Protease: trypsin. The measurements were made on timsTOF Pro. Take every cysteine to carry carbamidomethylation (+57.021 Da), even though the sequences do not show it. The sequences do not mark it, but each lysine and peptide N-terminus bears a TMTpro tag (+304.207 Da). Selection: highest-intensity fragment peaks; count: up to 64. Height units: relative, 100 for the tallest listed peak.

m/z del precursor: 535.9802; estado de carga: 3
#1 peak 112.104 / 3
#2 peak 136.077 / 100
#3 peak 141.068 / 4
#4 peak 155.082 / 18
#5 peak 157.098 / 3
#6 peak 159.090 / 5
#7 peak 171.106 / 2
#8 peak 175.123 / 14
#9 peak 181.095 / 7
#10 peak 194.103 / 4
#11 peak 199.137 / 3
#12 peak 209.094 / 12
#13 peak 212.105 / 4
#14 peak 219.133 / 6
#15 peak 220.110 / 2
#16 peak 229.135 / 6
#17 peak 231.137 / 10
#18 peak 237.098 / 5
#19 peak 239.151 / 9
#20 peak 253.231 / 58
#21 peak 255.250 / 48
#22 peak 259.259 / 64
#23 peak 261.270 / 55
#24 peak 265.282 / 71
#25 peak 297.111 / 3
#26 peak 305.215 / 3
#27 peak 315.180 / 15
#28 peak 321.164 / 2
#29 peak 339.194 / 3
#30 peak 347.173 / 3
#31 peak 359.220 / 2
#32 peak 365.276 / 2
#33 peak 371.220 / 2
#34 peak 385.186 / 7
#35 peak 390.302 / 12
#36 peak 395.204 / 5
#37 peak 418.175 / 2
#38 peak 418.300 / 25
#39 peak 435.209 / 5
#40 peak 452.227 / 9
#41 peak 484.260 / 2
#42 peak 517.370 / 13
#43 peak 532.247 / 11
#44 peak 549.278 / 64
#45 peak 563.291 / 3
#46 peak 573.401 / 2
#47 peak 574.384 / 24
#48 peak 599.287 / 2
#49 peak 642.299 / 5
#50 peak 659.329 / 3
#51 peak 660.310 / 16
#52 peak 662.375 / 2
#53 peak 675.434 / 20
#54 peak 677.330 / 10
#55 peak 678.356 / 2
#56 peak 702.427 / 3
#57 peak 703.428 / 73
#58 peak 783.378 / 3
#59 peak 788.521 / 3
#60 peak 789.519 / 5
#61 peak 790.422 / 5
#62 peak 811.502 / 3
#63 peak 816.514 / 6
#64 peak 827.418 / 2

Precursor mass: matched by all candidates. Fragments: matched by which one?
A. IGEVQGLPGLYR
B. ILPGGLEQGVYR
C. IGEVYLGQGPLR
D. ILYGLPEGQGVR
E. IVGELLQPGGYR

Answer: E (IVGELLQPGGYR). Matched b and y ions per candidate: 2 for A, 2 for B, 2 for C, 1 for D and 10 for E.

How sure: 99%
Ion assignments: 136.077 imm Y, 703.428 b4, 549.278 y5, 418.300 b1, 574.384 b3, 675.434 a4, 155.082 internal PG, 660.310 y6-NH3, 517.370 b2, 390.302 a1, 532.247 y5-NH3, 677.330 y6, 452.227 y4, 816.514 b5, 790.422 y7, 395.204 y3, 212.105 internal PGG, 305.215 tag ion, 157.098 internal VG, 788.521 a5